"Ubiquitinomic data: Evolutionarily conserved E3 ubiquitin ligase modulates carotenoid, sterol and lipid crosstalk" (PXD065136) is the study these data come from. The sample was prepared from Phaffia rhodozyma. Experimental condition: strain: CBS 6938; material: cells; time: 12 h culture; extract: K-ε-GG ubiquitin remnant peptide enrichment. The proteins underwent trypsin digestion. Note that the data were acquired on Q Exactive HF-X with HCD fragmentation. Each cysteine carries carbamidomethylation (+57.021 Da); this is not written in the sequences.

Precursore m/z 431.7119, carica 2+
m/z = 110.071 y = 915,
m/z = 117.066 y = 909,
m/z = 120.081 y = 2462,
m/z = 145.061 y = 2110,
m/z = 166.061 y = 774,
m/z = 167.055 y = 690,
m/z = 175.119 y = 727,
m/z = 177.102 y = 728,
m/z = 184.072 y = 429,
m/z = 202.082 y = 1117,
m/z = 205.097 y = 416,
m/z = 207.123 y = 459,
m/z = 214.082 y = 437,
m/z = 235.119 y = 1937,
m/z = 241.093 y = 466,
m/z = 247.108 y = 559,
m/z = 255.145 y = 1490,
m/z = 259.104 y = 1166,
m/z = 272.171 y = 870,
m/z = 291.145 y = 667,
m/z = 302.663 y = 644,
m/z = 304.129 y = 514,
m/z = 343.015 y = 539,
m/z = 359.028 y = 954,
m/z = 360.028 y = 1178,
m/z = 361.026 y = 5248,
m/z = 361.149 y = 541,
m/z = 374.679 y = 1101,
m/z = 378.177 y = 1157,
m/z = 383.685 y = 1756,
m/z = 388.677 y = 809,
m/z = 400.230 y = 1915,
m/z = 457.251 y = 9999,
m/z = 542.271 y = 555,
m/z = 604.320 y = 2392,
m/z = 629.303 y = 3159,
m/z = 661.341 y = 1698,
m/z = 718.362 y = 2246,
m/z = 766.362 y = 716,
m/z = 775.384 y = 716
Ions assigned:
y5: 457.25
Imm-F: 120.08
y6: 604.32
y8: 718.36
b2: 145.06
y4: 400.23
y7: 661.34
y2-NH3: 255.15
b4: 259.10
b3: 202.08
a2: 117.07
y2: 272.17
int. GF-CO: 177.10
y1: 175.12
y9: 775.38
y6++: 302.66
b4-H2O: 241.09
b3-H2O: 184.07
int. GF: 205.10
What it could be:
1) SGGGFGGAPR (prob. 99%)
PTMs: none
Share of listed intensity explained: 57%
Backbone bonds with an ion: 8 of 9
Species: Phaffia rhodozyma
Measured neutral mass: 861.409 Da
Order not fixed by the main ion series: G7-A8